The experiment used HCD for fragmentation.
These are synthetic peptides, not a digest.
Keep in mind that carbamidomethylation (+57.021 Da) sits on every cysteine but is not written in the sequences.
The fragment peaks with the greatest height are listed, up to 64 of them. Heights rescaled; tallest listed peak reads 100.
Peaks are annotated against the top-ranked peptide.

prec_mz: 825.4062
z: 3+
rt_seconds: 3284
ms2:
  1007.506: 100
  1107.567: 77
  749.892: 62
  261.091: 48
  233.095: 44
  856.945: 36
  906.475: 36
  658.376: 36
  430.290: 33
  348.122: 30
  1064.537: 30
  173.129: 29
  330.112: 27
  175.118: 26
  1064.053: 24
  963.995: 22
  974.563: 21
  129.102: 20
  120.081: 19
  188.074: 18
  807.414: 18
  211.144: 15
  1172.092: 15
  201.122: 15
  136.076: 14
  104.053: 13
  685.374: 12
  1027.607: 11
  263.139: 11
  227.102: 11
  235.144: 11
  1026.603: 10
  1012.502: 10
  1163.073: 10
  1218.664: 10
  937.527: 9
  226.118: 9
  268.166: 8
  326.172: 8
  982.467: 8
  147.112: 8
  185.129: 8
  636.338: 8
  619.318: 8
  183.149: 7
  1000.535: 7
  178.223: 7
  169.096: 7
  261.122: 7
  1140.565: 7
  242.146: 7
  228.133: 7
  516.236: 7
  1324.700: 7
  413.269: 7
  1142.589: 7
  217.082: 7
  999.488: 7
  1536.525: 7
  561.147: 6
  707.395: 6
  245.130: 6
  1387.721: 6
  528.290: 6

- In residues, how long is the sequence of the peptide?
  21 residues.

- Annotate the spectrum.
  m/z 175.118: y1 +R
m/z 430.290: y3 +VR
m/z 685.374: y11++
m/z 749.892: y12++ +E
m/z 807.414: y13++ +D
m/z 856.945: y14++ +V
m/z 906.475: y15++ +V
m/z 963.995: y16++ +D
m/z 1007.506: y17++ +S
m/z 1064.053: y18++ +I
m/z 1107.567: y19++ +S
m/z 1172.092: y20++ +E
m/z 261.091: b2 +ME
m/z 348.122: b3 +S
m/z 413.269: y3-NH3
m/z 528.290: y4-NH3
m/z 1012.502: y8-NH3
m/z 1140.565: y9-NH3
m/z 1163.073: y20-H2O++
m/z 330.112: b3-H2O
m/z 233.095: a2
m/z 173.129: internal SI-CO
m/z 183.149: internal PI-CO
m/z 201.122: internal SI
m/z 211.144: internal PI
m/z 217.082: internal ES
m/z 326.172: internal PID
m/z 104.053: imm M

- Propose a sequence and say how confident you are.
  MESISDVVDEVIQNCPIDVRR (99%)